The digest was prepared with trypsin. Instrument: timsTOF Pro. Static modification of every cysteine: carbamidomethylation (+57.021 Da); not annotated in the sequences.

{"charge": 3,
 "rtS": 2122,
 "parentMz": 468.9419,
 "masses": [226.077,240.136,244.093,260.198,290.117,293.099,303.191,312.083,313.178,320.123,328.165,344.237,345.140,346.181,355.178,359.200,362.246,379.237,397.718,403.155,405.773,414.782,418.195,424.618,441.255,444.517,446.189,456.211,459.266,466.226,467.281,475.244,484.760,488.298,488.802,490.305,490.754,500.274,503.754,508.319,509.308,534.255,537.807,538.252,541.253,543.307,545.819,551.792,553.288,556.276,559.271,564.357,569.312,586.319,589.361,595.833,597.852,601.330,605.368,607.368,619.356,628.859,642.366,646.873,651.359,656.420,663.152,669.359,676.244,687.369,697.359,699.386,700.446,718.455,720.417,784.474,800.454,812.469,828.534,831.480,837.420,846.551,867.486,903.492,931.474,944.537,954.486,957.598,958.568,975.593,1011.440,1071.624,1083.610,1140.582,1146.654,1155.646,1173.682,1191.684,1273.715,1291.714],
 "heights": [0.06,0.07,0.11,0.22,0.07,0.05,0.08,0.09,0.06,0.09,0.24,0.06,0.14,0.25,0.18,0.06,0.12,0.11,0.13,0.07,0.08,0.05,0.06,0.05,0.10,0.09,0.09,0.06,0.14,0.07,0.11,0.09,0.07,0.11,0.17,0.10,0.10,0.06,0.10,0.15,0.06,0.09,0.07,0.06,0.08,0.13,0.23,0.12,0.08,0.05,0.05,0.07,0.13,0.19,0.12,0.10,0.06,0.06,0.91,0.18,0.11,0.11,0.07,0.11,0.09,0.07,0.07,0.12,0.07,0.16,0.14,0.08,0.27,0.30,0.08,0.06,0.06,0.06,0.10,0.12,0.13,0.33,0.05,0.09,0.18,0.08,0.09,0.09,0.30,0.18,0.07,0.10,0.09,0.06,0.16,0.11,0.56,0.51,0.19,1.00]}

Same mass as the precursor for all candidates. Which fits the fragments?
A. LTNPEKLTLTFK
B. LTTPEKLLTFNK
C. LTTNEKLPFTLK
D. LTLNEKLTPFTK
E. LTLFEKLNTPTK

Candidate C. Count of matched b and y ions: 3 for A, 2 for B, 13 for C, 2 for D and 2 for E.

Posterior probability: 0.99
Assigned peaks:
1291.71,y11
605.37,y5
846.55,y7
718.46,y6
958.57,y8-NH3
700.45,y6-H2O
260.20,y2
1273.72,y11-H2O
975.59,y8
687.37,b6
508.32,y4
345.14,internal TNE
669.36,b6-H2O
488.30,y8++
595.83,y10++
828.53,y7-H2O
1071.62,y9-H2O
490.31,y4-H2O
446.19,internal TTNE
541.25,b5-H2O
303.19,y5++
800.45,b7
559.27,b5